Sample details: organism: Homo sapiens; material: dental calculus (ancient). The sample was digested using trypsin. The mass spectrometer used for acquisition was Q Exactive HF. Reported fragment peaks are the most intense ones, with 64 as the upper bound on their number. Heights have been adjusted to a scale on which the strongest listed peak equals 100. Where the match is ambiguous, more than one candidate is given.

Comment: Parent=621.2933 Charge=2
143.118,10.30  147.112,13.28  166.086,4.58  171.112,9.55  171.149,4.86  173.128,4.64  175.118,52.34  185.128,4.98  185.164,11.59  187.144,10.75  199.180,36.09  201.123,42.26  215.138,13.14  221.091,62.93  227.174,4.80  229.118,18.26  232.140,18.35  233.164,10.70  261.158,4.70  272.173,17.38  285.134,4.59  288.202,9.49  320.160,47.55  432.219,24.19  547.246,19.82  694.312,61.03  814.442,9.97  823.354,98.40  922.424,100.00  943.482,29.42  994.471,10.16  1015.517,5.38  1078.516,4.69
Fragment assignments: y_1 (175.118) | int. VE-CO (201.123) | b_2 (221.091) | int. VE (229.118) | y_2 (232.140) | b_3 (320.160) | y_4 (432.219) | y_5 (547.246) | y_6 (694.312) | y_7 (823.354) | y_8 (922.424) | y_10 (1078.516)
Hits:
1. YGVVEFDEAGR, probability 0.99
Modifications: none; Formula: C55H80N14O19; Mass error: -0.3 ppm; Matched intensity: 70%; Cleavages seen: 9 of 10; Order not shown by the fragments: E8-A9